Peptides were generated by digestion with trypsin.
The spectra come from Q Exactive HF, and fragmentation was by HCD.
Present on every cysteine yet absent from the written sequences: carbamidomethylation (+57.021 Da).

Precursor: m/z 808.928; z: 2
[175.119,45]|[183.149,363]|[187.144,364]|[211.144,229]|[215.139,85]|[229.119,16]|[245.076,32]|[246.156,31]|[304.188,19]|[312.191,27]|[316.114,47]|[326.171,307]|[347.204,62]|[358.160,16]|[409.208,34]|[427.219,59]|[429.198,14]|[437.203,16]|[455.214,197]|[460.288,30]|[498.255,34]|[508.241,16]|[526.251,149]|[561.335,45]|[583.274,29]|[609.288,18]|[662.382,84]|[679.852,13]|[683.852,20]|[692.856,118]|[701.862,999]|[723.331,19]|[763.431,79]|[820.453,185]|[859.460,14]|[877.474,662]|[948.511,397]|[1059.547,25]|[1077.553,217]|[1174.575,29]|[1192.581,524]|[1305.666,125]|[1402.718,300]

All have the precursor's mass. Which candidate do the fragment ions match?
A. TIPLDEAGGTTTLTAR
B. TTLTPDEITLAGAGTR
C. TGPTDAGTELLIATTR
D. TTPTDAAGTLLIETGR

A.

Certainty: firm, 99%
Labelled peaks: y14²⁺ (701.862), y9 (877.474), y12 (1192.581), y10 (948.511), a2 (187.144), int. IP-CO (183.149), int. PLD (326.171), y14 (1402.718), int. IP (211.144), y11 (1077.553), int. PLDE (455.214), y8 (820.453), int. PLDEA (526.251), y13 (1305.666), y14-H2O²⁺ (692.856), b2 (215.139), y6 (662.382), y7 (763.431), y3 (347.204), int. DEA (316.114), y1 (175.119), y5 (561.335), int. DE (245.076), y2 (246.156), y4 (460.288), int. PLDEAG (583.274), y12-H2O (1174.575), b3 (312.191), y11-H2O (1059.547), int. LD (229.119), int. LDE (358.160), y9-H2O (859.460), int. LDEA (429.198)